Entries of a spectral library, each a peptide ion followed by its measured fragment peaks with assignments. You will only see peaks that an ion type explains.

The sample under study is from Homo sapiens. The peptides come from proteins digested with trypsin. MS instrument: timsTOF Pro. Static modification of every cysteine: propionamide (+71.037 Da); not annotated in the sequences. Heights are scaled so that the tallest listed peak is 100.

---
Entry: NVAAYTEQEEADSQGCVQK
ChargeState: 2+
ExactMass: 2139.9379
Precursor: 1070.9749
mass_to_charge: [1006.464, 605.309, 1135.499, 820.401, 519.254, 356.197, 1061.968, 374.240, 1392.595, 620.309, 877.403, 1622.684, 964.416, 548.293, 733.364, 285.157, 935.424, 1206.531, 731.331, 1521.646, 749.350, 258.145, 603.286, 602.286, 1265.542, 893.383, 1321.549, 1264.533]
y: [100, 71, 69, 56, 51, 45, 40, 39, 38, 37, 36, 33, 32, 23, 19, 18, 18, 16, 13, 11, 10, 9, 9, 9, 8, 8, 7, 7]
ann: ["b9", "y5", "b10", "y7", "b5", "b4", "precursor-H2O++", "y3", "y12", "b6", "b8", "y14", "y17++", "y4", "y6", "b3", "y8", "b11", "b7-H2O", "y13", "b7", "y2-NH3", "b6-NH3", "b6-H2O", "y11 isotope", "y15++", "b12", "y11"]
Conf.: 0.99

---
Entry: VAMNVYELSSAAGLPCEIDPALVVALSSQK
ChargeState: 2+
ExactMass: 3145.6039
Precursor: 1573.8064
mass_to_charge: [1406.706, 449.237, 633.356, 1236.589, 362.206, 920.452, 1148.546, 562.315, 678.331, 1293.614, 1228.678, 1147.536, 1165.556, 1112.669, 1227.672, 1389.690, 1564.778, 1076.502, 807.362, 790.337, 831.497, 1388.686, 732.431, 650.333, 903.436]
y: [100, 47, 46, 36, 33, 27, 21, 18, 17, 16, 15, 15, 14, 13, 11, 10, 9, 8, 7, 7, 7, 7, 6, 6, 6]
ann: ["b14", "y4", "y6", "b12", "y3", "b8", "b11-NH3", "y5", "b6", "b13", "y12 isotope", "b11-H2O", "b11", "y11", "y12", "b14-NH3", "precursor-H2O++", "b10-H2O", "b7", "b7-NH3", "y8", "b14-H2O", "y7", "a6", "b8-NH3"]
Conf.: 0.99

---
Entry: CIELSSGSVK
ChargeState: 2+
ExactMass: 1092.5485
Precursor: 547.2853
mass_to_charge: [806.425, 677.384, 564.301, 260.144, 788.416, 919.508, 477.268, 417.182, 390.236, 288.139, 530.268, 659.375, 333.215, 901.500, 246.184, 459.260]
y: [100, 35, 34, 30, 16, 14, 12, 12, 5, 5, 3, 2, 2, 1, 1, 1]
ann: ["y8", "y7", "y6", "a2", "y8-H2O", "y9", "y5", "b3", "y4", "b2", "b4", "y7-H2O", "y3", "y9-H2O", "y2", "y5-H2O"]
Conf.: 0.99

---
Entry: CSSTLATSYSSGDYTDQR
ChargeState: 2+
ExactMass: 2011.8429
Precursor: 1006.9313
mass_to_charge: [941.400, 1191.482, 634.288, 1379.573, 1028.421, 997.922, 1278.522, 1450.612, 563.250, 535.254, 717.319, 967.424, 854.372, 616.274, 1563.697, 545.233, 432.154, 797.344, 822.367, 735.339, 682.314, 804.354]
y: [100, 99, 97, 92, 84, 79, 71, 62, 57, 44, 43, 42, 37, 33, 30, 29, 26, 25, 22, 17, 17, 16]
ann: ["y8", "y10", "b6", "y12", "y9", "precursor-H2O++", "y11", "y13", "b5", "a5", "b7-H2O", "b9-H2O", "y7", "b6-H2O", "y14", "b5-H2O", "b4-H2O", "y6", "b8", "b7", "y5", "b8-H2O"]
Conf.: 0.99